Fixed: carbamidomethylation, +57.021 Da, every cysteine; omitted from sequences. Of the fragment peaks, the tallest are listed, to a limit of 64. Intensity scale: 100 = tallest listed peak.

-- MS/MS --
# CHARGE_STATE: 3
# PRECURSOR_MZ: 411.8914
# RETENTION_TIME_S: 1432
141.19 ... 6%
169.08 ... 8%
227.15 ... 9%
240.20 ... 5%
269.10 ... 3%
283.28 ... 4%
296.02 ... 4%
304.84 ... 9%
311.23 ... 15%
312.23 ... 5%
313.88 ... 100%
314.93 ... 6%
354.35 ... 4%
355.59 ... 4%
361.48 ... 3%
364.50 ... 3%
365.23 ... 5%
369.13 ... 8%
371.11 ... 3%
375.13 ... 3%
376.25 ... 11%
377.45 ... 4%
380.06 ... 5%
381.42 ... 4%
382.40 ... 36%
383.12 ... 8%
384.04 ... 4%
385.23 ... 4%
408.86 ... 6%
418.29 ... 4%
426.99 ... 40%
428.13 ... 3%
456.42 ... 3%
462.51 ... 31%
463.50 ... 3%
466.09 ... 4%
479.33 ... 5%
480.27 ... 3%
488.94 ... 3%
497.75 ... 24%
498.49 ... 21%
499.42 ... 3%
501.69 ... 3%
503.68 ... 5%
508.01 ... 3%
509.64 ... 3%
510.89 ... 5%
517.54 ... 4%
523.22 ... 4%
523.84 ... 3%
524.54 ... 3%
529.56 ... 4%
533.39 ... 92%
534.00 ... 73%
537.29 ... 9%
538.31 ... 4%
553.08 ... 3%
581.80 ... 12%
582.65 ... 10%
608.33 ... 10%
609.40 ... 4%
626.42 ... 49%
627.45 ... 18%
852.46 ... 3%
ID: APAAAPEPERPK 99%
PTMs: none; Molecular formula: C54H88N16O17; Error: +0.8 ppm; Bonds covered: 7 of 11; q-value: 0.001; Source protein: Myosin light chain 3 (Myl3, P09542); Residues: 31-42; Taxon: Mus musculus; Specificity: one end was not made by the enzyme; Residues the ladder does not order: P8-K12
Labelled peaks: {"141.19": "a2", "169.08": "b2", "227.15": "y2-17", "304.84": "b7^2", "311.23": "b4", "313.88": "y5^2", "382.40": "b5 or y3-18", "426.99": "y7^2", "462.51": "y8^2", "479.33": "b6", "497.75": "y9^2", "533.39": "y10^2", "581.80": "y11^2", "608.33": "b7", "626.42": "y5", "627.45": "y5 iso1", "852.46": "y7"}

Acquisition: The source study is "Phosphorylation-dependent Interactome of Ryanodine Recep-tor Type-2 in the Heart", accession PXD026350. This one is from Mus musculus. Sample conditions: material: heart ventricle lysate; treatment: IgG isotype control antibody. Proteolytic enzyme: trypsin. MS/MS on LTQ Orbitrap Discovery, fragmentation by CID. Expect fragment mass errors of up to 0.5 m/z.